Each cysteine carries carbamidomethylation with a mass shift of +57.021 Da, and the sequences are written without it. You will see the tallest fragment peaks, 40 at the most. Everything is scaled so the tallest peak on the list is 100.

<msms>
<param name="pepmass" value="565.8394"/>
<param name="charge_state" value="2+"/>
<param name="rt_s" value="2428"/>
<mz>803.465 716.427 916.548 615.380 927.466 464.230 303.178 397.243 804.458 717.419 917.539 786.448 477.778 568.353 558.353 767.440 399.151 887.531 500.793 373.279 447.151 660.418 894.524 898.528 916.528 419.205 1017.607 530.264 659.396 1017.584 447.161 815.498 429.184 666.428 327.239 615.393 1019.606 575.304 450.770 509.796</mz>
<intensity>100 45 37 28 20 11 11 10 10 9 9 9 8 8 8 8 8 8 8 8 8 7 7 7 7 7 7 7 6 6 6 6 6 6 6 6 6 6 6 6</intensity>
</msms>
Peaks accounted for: y3 at 373.279, y6 at 558.353, y7 at 615.380, y8 at 716.427, y9 at 803.465, y10 at 916.548, y11 at 1017.584, y9-NH3 at 786.448, y10-H2O at 898.528, y11-NH3²⁺ at 500.793, b4-H2O at 397.243
Possible sequences:
- ITISTGGGALLK, probability 99%
PTMs: none
Molecular formula: C50H91N13O16
Calculated mass: 1129.6707 Da
Backbone bonds with an ion: 7 of 11
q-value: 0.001
From protein: Phosphoglycerate kinase (NEF87_004365, A0ABY6HXD5)
Position in protein: 374-385
Residues whose order the peaks leave open: G7-A9, L10-K12

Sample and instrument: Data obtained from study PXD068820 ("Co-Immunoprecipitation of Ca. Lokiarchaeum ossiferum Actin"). The sample was prepared from Candidatus Lokiarchaeum ossiferum. Sample details: material: formaldehyde-crosslinked cell lysate; treatment: anti-Lokiactin antibody pull-down; extract: immunoprecipitation, on-bead digest. For digestion, trypsin was used. For these measurements the instrument was timsTOF HT.